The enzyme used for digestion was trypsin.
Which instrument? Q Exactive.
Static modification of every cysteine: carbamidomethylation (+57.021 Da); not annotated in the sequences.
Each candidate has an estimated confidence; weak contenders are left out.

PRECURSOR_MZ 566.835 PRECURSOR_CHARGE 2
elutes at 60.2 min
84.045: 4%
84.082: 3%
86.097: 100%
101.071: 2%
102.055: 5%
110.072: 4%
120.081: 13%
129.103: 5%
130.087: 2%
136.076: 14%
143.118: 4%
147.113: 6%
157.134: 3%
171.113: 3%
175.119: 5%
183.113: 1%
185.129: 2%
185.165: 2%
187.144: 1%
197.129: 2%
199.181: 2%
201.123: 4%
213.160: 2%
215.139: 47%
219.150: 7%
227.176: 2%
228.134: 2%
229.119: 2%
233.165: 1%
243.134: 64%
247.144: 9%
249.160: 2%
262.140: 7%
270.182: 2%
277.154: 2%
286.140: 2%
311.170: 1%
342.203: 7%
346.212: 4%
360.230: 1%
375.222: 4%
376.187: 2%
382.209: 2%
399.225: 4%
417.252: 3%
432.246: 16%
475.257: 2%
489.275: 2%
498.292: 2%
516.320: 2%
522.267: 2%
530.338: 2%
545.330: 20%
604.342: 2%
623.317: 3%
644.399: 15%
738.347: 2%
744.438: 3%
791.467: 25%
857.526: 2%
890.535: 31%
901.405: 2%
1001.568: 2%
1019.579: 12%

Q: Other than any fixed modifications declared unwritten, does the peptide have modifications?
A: No.

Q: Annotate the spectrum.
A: 147.113 = y(1)+ +K; 262.140 = y(2)+ +D; 375.222 = y(3)+ +L; 432.246 = y(4)+ +G; 545.330 = y(5)+ +L; 644.399 = y(6)+ +V; 791.467 = y(7)+ +F; 890.535 = y(8)+ +V; 1019.579 = y(9)+ +E; 243.134 = b(2)+ +IE; 342.203 = b(3)+ +V; 489.275 = b(4)+ +F; 129.103 = y(1)-H2O+; 130.087 = y(1)-NH3+; 1001.568 = y(9)-H2O+; 215.139 = a(2)+; 143.118 = internal-LG-CO; 171.113 = internal-LG; 185.165 = internal-VL-CO; 201.123 = internal-EV-CO; 213.160 = internal-VL; 219.150 = internal-VF-CO; 229.119 = internal-EV; 247.144 = internal-VF; 270.182 = internal-VLG; 286.140 = internal-GLD; 346.212 = internal-VFV; 360.230 = internal-FVL; 376.187 = internal-EVF; 399.225 = internal-LGLD; 417.252 = internal-FVLG; 475.257 = internal-EVFV; 84.045 = Imm-E-H2O; 84.082 = Imm-K-NH3; 86.097 = Imm-L/I; 102.055 = Imm-E; 120.081 = Imm-F

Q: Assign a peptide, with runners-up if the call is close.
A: IEVFVLGLDK (0.99)